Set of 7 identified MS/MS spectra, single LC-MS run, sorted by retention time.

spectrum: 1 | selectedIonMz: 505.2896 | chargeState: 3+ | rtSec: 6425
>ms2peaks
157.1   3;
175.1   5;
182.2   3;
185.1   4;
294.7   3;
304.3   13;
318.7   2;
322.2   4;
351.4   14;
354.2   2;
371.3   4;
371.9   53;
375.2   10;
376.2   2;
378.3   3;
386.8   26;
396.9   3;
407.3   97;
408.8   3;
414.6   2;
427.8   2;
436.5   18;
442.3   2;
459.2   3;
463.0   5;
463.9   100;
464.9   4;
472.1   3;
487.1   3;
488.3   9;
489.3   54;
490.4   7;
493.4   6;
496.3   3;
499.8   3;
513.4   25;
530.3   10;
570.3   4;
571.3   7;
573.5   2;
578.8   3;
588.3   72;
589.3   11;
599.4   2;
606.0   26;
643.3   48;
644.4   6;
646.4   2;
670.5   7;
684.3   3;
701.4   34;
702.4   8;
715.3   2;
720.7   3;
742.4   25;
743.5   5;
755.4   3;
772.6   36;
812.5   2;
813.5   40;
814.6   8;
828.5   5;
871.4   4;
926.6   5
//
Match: (tmt)-NDALVAIVNAER 0.99
Backbone bonds with an ion: 10 of 11 | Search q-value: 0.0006 | Organism: Paratrimastix pyriformis | Residues the ladder does not order: N1-D2
Peaks accounted for: 463.9 b7²⁺, 407.3 b6²⁺, 588.3 y5, 489.3 y4, 371.9 b5²⁺, 643.3 b4, 813.5 b6, 772.6 y7, 701.4 y6, 386.8 y7²⁺, 606.0 b10²⁺, 513.4 b8²⁺, 742.4 b5, 436.5 y8²⁺, 351.4 y6²⁺, 304.3 y2, 589.3 y5 M+1, 375.2 y3, 530.3 b3, 702.4 y6 M+1, 814.6 b6 M+1, 571.3 y5-NH3, 490.4 y4 M+1, 670.5 b11²⁺, 644.4 b4 M+1, 926.6 b7, 743.5 b5 M+1, 175.1 y1, 459.2 b2, 157.1 y1-H2O, 294.7 y5²⁺, 442.3 b2-NH3, 376.2 y3 M+1

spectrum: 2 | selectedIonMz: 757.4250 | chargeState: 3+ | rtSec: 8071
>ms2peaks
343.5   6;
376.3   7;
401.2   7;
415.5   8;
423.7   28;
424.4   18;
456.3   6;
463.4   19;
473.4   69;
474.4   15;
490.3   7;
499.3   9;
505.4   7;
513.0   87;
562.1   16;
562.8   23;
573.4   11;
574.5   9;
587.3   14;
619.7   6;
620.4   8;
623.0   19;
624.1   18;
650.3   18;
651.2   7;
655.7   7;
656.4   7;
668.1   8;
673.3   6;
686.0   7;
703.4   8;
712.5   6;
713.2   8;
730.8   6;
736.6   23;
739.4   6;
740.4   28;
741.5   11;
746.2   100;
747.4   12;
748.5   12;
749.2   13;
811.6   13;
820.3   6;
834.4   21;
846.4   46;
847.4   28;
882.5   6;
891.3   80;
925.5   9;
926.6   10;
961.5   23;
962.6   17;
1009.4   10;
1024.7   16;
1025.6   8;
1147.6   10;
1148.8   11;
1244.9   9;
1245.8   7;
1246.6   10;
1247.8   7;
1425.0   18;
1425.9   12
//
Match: (tmt)-LINAVANVVN(deam)ADPVC(cam)NK(tmt) 0.95
Backbone bonds with an ion: 13 of 16 | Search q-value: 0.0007 | Organism: Paratrimastix pyriformis | Residues the ladder does not order: L1-I2, N3-V5
Peaks accounted for: 513.0 b8²⁺, 891.3 b15²⁺, 473.4 y2-NH3, 846.4 y5, 740.4 b5, 847.4 y5 M+1, 423.7 y5²⁺, 562.8 b9²⁺, 961.5 y6, 463.4 b7²⁺, 1425.0 b12, 650.3 y3, 962.6 y6 M+1, 1024.7 b8, 474.4 y2-NH3 M+1, 749.2 y4, 811.6 b6, 1425.9 b12 M+1, 741.5 b5 M+1, 1147.6 y8, 1246.6 y9, 925.5 b7, 713.2 b12²⁺, 1025.6 b8 M+1, 490.3 y2, 651.2 y3 M+1, 376.3 y1, 1247.8 y9 M+1, 456.3 b2, 619.7 b10²⁺, 712.5 a5, 673.3 y10²⁺

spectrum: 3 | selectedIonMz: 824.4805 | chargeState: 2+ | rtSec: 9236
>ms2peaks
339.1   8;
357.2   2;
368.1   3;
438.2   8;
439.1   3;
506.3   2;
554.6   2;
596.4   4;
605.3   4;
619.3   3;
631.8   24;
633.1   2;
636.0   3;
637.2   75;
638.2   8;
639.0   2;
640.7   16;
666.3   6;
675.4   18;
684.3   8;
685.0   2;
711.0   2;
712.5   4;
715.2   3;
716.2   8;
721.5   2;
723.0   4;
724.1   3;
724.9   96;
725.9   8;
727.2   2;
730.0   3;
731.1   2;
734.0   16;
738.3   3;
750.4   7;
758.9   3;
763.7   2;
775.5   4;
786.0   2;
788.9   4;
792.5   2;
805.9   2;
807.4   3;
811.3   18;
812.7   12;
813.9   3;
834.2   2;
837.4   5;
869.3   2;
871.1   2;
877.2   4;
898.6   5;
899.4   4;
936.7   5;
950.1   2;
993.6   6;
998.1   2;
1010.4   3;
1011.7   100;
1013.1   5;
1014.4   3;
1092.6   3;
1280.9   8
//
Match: (tmt)-IQQLVSLPTASVY 0.99
Backbone bonds with an ion: 5 of 12 | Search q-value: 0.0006 | Organism: Paratrimastix pyriformis | Residues the ladder does not order: I1-L4, P8-A10, S11-Y13
Peaks accounted for: 1011.7 b7, 637.2 y6, 811.3 b5, 1280.9 b10, 638.2 y6 M+1, 750.4 y7, 993.6 b7-H2O, 837.4 y8, 898.6 b6, 712.5 b4, 899.4 b6 M+1, 619.3 y6-H2O, 368.1 y3

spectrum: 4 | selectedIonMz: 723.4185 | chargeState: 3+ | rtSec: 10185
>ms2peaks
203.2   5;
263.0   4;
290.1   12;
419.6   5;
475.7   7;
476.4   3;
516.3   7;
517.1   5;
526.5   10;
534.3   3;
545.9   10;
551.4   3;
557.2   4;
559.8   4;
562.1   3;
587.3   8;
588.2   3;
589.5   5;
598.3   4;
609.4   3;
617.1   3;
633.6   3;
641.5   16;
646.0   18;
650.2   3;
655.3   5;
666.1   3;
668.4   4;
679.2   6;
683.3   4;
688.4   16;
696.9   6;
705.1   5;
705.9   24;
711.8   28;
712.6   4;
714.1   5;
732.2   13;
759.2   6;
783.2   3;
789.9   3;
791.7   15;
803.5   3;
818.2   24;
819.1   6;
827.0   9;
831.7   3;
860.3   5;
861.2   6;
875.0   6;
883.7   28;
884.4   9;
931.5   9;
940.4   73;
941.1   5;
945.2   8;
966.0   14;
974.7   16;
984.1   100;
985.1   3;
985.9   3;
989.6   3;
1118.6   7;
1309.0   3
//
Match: (tmt)-AGSPVPVLTGSLTATALLSPS 0.90
Backbone bonds with an ion: 10 of 20 | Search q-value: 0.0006 | Organism: Paratrimastix pyriformis | Residues the ladder does not order: A1-V5, P6-T9, G10-S11, L12-T13, P20-S21
Peaks accounted for: 940.4 b18²⁺, 883.7 b17²⁺, 818.2 b16-H2O²⁺, 705.9 b13²⁺, 646.0 b12-H2O²⁺, 974.7 b19-H2O²⁺, 641.5 b5, 688.4 y7, 791.7 b15²⁺, 732.2 b14-H2O²⁺, 290.1 y3, 526.5 b9²⁺, 545.9 b10-H2O²⁺, 931.5 b18-H2O²⁺ or b18-NH3²⁺, 827.0 b16²⁺, 587.3 y6, 516.3 y5, 203.2 y2, 598.3 b11²⁺, 588.2 y6 M+1

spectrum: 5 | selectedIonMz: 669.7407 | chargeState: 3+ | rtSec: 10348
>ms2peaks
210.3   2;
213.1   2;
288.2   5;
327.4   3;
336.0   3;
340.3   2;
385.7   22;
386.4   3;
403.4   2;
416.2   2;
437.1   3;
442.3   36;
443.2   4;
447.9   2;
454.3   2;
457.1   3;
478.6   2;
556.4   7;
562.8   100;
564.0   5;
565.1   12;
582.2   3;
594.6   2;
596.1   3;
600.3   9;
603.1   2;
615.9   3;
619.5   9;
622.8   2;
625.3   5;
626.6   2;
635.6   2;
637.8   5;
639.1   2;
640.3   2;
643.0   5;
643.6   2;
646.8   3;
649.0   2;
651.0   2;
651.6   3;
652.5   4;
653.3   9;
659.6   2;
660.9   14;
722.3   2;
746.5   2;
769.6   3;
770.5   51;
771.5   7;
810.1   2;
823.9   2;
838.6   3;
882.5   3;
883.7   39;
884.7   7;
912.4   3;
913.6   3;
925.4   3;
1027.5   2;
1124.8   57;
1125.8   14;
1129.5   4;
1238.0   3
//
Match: (tmt)-LVASAVLPDPSVLLN(deam)LR 0.98
Backbone bonds with an ion: 7 of 16 | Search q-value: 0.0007 | Residues the ladder does not order: L1-V2, A3-S4, A5-V6, P10-N15, L16-R17
Peaks accounted for: 562.8 y10²⁺, 1124.8 y10, 770.5 b6, 883.7 b7, 442.3 b2, 385.7 b6²⁺, 1125.8 y10 M+1, 619.5 y11²⁺, 653.3 b5-H2O, 600.3 b4, 884.7 b7 M+1, 771.5 b6 M+1, 288.2 y2, 443.2 b2 M+1, 912.4 y8, 1027.5 y9

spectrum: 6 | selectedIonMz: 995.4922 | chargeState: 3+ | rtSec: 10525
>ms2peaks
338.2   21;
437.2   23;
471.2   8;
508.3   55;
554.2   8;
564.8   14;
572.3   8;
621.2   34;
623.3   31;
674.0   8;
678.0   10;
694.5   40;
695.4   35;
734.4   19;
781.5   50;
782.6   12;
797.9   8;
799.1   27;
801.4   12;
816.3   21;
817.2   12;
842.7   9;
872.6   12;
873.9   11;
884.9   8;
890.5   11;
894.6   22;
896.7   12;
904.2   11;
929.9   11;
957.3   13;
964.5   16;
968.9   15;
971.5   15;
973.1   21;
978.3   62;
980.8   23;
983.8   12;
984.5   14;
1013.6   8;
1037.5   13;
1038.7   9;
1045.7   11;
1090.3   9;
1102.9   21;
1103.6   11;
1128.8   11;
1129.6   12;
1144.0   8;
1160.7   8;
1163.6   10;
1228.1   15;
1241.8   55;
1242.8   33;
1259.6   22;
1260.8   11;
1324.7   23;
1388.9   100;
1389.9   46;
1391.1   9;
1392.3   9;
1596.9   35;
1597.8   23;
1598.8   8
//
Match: (tmt)-ETC(cam)NPLALLFPEDETMLSAN(deam)AVYR 0.85; something unlisted 0.15
Backbone bonds with an ion: 13 of 23 | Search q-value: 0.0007 | Organism: Paratrimastix pyriformis | Residues the ladder does not order: E1-N4, P5-L8, P11-E14, Y23-R24
Peaks accounted for: 1388.9 b10, 1241.8 b9, 508.3 y4, 781.5 y7, 1389.9 b10 M+1, 694.5 y6, 1596.9 y14, 1242.8 b9 M+1, 623.3 y5, 799.1 y14²⁺ or b12-H2O²⁺, 980.8 b15²⁺, 437.2 y3, 1597.8 y14 M+1, 894.6 y8, 1102.9 b17²⁺, 338.2 y2, 734.4 b4, 782.6 y7 M+1, 872.6 y15²⁺, 1128.8 b8, 929.9 b14²⁺

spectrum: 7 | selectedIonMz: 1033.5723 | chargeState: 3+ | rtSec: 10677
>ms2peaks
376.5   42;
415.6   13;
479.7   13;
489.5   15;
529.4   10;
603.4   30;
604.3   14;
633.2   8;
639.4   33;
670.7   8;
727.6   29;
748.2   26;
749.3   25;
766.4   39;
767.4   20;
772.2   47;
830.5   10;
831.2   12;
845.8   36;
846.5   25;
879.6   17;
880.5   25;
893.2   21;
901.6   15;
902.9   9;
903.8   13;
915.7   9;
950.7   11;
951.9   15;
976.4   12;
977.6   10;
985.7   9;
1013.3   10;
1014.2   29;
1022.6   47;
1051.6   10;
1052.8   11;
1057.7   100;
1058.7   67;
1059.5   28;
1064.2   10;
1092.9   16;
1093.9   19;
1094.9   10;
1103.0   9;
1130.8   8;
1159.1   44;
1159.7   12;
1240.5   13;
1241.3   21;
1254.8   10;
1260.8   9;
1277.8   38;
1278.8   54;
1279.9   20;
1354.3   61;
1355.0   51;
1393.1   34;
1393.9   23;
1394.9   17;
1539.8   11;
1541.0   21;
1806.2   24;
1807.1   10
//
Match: (tmt)-TFAPAIAGVPVSM(ox)AFDPETALYNLK(tmt) isolated at M+1 0.90
Backbone bonds with an ion: 12 of 24 | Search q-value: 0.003 | Organism: Paratrimastix pyriformis | Residues the ladder does not order: T1-I6, G8-V9, P10-A14, P17-E18, A20-L21
Peaks accounted for: 1057.7 b9, 1058.7 b9 M+1, 376.5 y1, 766.4 y4, 1277.8 y9, 1393.1 y10, 639.4 y9²⁺, 603.4 y3, 1393.9 y10 M+1, 1541.0 b14-H2O, 767.4 y4 M+1, 879.6 y5 or y13²⁺, 901.6 b7, 489.5 y2, 604.3 y3 M+1, 1539.8 y11, 950.7 y6, 830.5 b6, 1051.6 y7, 1260.8 y9-NH3

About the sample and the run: Sample origin: Paratrimastix pyriformis. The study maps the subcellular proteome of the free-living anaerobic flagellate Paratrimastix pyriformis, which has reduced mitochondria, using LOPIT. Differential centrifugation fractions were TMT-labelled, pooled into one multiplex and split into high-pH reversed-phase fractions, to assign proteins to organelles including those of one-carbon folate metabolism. Recorded for this sample: material: cells; tmt channels: differential centrifugation subcellular fractions (LOPIT). Cleaved with trypsin. Run on Orbitrap Fusion, fragmented with CID. Fragment tolerance: 0.5 m/z.